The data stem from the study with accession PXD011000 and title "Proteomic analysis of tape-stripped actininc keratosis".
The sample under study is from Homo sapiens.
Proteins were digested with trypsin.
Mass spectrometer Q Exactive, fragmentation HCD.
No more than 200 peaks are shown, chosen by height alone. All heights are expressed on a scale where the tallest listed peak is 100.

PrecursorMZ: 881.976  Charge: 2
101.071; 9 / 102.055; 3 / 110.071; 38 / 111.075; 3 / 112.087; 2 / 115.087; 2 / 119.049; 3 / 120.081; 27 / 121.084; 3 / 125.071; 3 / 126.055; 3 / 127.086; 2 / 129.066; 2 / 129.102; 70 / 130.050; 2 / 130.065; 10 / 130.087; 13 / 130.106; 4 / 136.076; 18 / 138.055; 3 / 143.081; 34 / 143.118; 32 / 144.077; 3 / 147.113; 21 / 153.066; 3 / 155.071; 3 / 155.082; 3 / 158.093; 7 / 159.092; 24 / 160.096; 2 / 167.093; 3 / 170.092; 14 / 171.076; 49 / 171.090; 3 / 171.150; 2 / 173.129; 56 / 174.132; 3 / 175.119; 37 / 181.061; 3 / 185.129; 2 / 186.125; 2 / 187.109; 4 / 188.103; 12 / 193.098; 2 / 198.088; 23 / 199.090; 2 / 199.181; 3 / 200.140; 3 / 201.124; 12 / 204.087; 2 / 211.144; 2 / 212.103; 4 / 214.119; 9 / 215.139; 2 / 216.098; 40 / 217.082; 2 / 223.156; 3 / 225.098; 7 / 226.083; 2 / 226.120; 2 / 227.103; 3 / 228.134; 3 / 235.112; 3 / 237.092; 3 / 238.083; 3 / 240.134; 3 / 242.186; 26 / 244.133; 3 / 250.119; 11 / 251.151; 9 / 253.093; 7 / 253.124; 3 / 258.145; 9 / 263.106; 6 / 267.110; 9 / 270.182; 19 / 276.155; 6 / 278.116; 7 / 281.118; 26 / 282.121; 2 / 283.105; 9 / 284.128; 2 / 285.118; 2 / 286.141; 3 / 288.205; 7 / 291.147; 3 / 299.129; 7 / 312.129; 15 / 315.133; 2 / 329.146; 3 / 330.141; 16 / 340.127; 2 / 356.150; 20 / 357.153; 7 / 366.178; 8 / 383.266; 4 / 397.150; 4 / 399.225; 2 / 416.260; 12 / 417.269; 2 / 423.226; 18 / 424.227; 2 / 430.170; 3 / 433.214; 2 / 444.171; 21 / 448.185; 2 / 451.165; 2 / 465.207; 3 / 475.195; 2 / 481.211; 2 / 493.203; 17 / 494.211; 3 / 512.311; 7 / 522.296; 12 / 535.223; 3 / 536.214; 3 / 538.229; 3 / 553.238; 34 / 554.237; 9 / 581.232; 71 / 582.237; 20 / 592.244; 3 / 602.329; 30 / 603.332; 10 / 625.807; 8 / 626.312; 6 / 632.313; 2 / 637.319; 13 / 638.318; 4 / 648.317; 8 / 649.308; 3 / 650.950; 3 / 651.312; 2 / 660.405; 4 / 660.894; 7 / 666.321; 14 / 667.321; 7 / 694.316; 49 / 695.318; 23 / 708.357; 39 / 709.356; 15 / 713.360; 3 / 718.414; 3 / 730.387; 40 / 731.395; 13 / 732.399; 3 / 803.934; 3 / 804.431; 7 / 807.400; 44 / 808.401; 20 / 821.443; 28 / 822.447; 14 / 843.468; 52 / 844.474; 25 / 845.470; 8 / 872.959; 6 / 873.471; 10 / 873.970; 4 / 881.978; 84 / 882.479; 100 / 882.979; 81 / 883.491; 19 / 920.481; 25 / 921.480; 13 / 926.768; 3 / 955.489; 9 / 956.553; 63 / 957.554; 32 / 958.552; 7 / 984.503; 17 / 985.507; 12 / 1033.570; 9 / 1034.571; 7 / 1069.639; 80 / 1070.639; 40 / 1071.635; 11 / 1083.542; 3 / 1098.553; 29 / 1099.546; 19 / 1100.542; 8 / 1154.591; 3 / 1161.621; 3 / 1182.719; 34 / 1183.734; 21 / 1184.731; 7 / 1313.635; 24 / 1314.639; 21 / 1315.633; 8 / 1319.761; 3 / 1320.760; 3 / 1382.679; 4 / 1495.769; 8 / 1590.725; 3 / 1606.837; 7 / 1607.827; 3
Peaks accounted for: {"175.119": "y1", "288.205": "y2", "416.260": "y3", "602.329": "y5", "730.387": "y6", "843.468": "y7", "956.553": "y8", "1069.639": "y9", "1182.719": "y10", "1606.837": "y14", "803.934": "y14^2", "214.119": "b2", "329.146": "b3", "444.171": "b4", "581.232": "b5", "694.316": "b6", "807.400": "b7", "920.481": "b8", "1033.570": "b9", "1161.621": "b10", "158.093": "y1-NH3", "713.360": "y6-NH3", "129.102": "a1", "186.125": "a2", "553.238": "a5", "666.321": "a6", "873.471": "p-NH3^2", "881.978": "p^2", "223.156": "HL-CO internal", "225.098": "DH-CO internal", "251.151": "HL internal", "253.093": "DH internal", "366.178": "DHL internal", "101.071": "Q immonium", "102.055": "E immonium", "110.071": "H immonium", "112.087": "R-NH3 immonium", "111.075": "H immonium 13C", "554.237": "a5 13C", "582.237": "b5 13C", "603.332": "y5 13C", "667.321": "a6 13C", "695.318": "b6 13C", "731.395": "y6 13C", "732.399": "y6 13C2", "808.401": "b7 13C", "844.474": "y7 13C", "845.470": "y7 13C2", "873.970": "p-NH3^2 13C", "882.479": "p^2 13C", "882.979": "p^2 13C2", "921.480": "b8 13C", "957.554": "y8 13C", "958.552": "y8 13C2", "1034.571": "b9 13C", "1070.639": "y9 13C", "1071.635": "y9 13C2", "1607.827": "y14 13C"}
What it could be:
  (+57.02)-VGDDHLLLLQGEQLR - 90%
Share of listed intensity explained: 53%; Measured neutral mass: 1761.937 Da; Residues whose order the peaks leave open: G11-E12